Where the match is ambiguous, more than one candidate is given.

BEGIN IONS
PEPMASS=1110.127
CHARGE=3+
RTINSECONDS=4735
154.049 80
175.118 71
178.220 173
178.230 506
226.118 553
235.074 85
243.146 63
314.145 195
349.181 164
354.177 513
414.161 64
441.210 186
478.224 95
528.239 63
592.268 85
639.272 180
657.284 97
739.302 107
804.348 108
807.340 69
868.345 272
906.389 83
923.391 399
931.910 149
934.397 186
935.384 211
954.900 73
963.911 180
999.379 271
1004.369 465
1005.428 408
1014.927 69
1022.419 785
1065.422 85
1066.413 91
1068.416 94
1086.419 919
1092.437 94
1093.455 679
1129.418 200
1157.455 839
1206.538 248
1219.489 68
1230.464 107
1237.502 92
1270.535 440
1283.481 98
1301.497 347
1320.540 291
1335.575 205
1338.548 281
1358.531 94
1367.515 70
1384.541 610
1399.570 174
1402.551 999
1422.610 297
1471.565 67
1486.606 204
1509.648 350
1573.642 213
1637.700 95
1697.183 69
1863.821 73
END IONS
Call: SM[Oxidation]ANEANHEETATPQQSSELASMEM[Oxidation]NESSR [0.99]
Modifications: oxidation on M2 and oxidation on M25; Theoretical neutral mass: 3327.3562 Da; Explained intensity: 78%; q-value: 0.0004; Protein: Nuclear receptor corepressor 2 (Ncor2, Q9WU42); Taxon: Mus musculus; Neutral mass: 3327.359 Da; Residues whose order the peaks leave open: S1-M2, A3-E10, P14-Q16
Ion assignments: 175.118 is y1; 349.181 is y3; 478.224 is y4; 592.268 is y5; 739.302 is y6; 868.345 is y7; 999.379 is y8; 1086.419 is y9; 1157.455 is y10; 1270.535 is y11; 1399.570 is y12; 1486.606 is y13; 1573.642 is y14; 963.911 is y17²⁺; 235.074 is b2; 1129.418 is b10; 1230.464 is b11; 1301.497 is b12; 1402.551 is b13; 804.348 is y7-CH4SO; 935.384 is y8-CH4SO; 1022.419 is y9-CH4SO; 1093.455 is y10-CH4SO; 1206.538 is y11-CH4SO; 1335.575 is y12-CH4SO; 1422.610 is y13-CH4SO; 1509.648 is y14-CH4SO; 1637.700 is y15-CH4SO; 931.910 is y17-CH4SO²⁺; 954.900 is y17-H2O²⁺; 1005.428 is y18-H2O²⁺; 807.340 is b8-CH4SO; 1065.422 is b10-CH4SO; 1237.502 is b12-CH4SO; 1283.481 is b12-H2O; 1338.548 is b13-CH4SO; 1384.541 is b13-H2O; 226.118 is internal PQ; 354.177 is internal PQQ; 441.210 is internal PQQS; 528.239 is internal PQQSS; 657.284 is internal PQQSSE

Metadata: Source organism: Mus musculus. Anti-FLAG M2 co-immunoprecipitation from nuclear extracts of Tbl1x-3xFlag trophoblast stem cells; on-bead trypsin/LysC digestion; nano RSLC coupled to Orbitrap Fusion Lumos or Q Exactive HF. The sample: strain: TSGFP trophoblast stem cell line; material: trophoblast stem cells; genotype: Tbl1x-3xFlag overexpression; treatment: PD0325901; dose: 3 µM; extract: anti-FLAG co-immunoprecipitation of nuclear extract, on-bead digest; method: Orbitrap Fusion Lumos. Protein digestion was performed with trypsin. Fragmentation by HCD.